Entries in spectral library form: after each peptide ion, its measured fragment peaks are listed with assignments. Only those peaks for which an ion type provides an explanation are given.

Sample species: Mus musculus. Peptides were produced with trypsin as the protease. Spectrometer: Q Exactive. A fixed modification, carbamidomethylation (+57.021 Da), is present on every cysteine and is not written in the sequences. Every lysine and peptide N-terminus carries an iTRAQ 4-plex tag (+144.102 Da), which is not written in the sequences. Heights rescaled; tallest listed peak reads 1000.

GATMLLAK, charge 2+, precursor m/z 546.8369
291.215/1000 "y(1)"
145.108/273 "tag ion"
362.252/270 "y(2)"
505.257/258 "b(4)"
475.336/168 "y(3)"
618.342/160 "b(5)"
588.420/116 "y(4)"
374.216/105 "b(3)"
719.456/85 "y(5)"
356.205/84 "b(3)-H2O"
273.169/79 "b(2)"
477.262/67 "a(4)"
202.131/64 "b(1)"
Assignment confidence: almost certain, 99%

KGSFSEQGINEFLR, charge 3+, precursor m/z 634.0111
848.463/1000 "y(7)"
175.119/850 "y(1)"
678.357/809 "y(5)"
389.229/427 "b(5)-H2O²⁺"
462.755/409 "b(6)²⁺"
398.233/360 "b(5)²⁺"
959.496/357 "y(8)-NH3"
555.295/343 "b(8)²⁺"
976.523/343 "y(8)"
120.081/315 "imm(F)"
526.785/310 "b(7)²⁺"
145.108/292 "tag ion"
354.717/272 "b(4)²⁺"
777.451/264 "b(5)-H2O"
435.271/258 "y(3)"
924.503/246 "b(6)"
791.442/225 "y(6)"
281.183/206 "b(3)²⁺"
680.433/201 "a(4)"
564.314/199 "y(4)"
453.750/197 "b(6)-H2O²⁺"
708.431/187 "b(4)"
543.350/176 "b(3)-H2O"
288.203/144 "y(2)"
158.093/141 "y(1)-NH3"
546.291/139 "b(8)-H2O²⁺"
272.178/137 "b(3)-H2O²⁺"
896.509/132 "a(6)"
1109.581/128 "b(8)"
1105.564/119 "y(9)"
391.161/117 "int NEF"
661.326/114 "y(5)-NH3"
Assignment confidence: almost certain, 99%

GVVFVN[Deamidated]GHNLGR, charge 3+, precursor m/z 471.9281
400.268/1000 "b(3)"
110.071/626 "imm(H)"
459.267/569 "y(4)"
301.199/504 "b(2)"
768.375/490 "y(7)"
120.081/437 "imm(F)"
547.337/432 "b(4)"
653.348/370 "y(6)"
175.119/320 "y(1)"
145.108/244 "tag ion"
372.273/228 "a(3)"
298.667/203 "y(5)²⁺"
345.224/181 "y(3)"
273.204/165 "a(2)"
519.343/164 "a(4)"
232.140/119 "y(2)"
442.241/118 "y(4)-NH3"
751.349/102 "y(7)-NH3"
195.087/101 "int GH"
228.134/101 "int NL"
596.326/99 "y(5)"
384.691/98 "y(7)²⁺"
327.177/94 "y(6)²⁺"
202.130/93 "b(1)"
158.093/92 "y(1)-NH3"
867.443/91 "y(8)"
200.140/73 "int NL-CO"
424.158/65 "int N[Deamidated]GHN"
646.405/65 "b(5)"
167.093/58 "int GH-CO"
215.114/56 "y(2)-NH3"
Assignment confidence: almost certain, 99%

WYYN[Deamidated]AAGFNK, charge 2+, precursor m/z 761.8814
145.108/1000 "tag ion"
751.422/989 "y(6)"
331.188/747 "b(1)"
291.215/701 "y(1)"
405.257/653 "y(2)"
609.348/535 "y(4)"
680.385/485 "y(5)"
866.450/467 "y(7)"
552.326/252 "y(3)"
772.343/223 "b(4)"
494.251/221 "b(2)"
1029.513/212 "y(8)"
388.231/188 "y(2)-NH3"
303.193/153 "a(1)"
629.320/150 "a(3)"
657.316/146 "b(3)"
136.076/136 "imm(Y)"
734.397/125 "y(6)-NH3"
849.425/120 "y(7)-NH3"
120.081/103 "imm(F)"
1192.579/88 "y(9)"
466.258/75 "a(2)"
663.361/63 "y(5)-NH3"
159.092/56 "imm(W)"
315.129/46 "int N[Deamidated]AAG"
843.377/44 "b(5)"
592.322/40 "y(4)-NH3"
Assignment confidence: almost certain, 99%